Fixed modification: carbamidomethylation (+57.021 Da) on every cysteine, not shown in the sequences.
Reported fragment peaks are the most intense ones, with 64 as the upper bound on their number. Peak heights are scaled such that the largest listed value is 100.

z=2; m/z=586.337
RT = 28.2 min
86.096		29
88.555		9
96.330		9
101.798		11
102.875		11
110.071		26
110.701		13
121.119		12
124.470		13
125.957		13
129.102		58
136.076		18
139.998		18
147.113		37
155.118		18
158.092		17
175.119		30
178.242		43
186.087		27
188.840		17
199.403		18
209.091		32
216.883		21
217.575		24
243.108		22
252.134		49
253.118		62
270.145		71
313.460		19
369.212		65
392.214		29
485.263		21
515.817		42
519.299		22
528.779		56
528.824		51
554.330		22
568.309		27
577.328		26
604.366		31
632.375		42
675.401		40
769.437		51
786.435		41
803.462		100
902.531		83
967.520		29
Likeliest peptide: (+26.02)-DKVQAIVSGTK, 85%
Share of listed intensity explained: 52%
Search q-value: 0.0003
Measured neutral mass: 1170.659 Da
Order not shown by the fragments: I6-V7, S8-T10
Annotation: immonium L/I = 86.096; y1-H2O = 129.102; y1 = 147.113; b2-H2O = 252.134; b2-NH3 = 253.118; b2 = 270.145; b3 = 369.212; y4 = 392.214; y10^2 = 515.817; b5 = 568.309; parent-H2O^2 = 577.328; y6 = 604.366; y7 = 675.401; y8-NH3 = 786.435; y8 = 803.462; y9 = 902.531

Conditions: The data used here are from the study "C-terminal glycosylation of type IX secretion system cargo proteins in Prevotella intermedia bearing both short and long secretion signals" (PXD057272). Organism of origin: Prevotella intermedia ATCC 25611 = DSM 20706. The sample: strain: ATCC 25611; medium: brain-heart infusion and tryptic soy broth with hemin, vitamin K and cysteine; time: 24 h growth. Protein digestion was performed with trypsin. The experiment used Orbitrap Fusion Lumos as its mass spectrometer.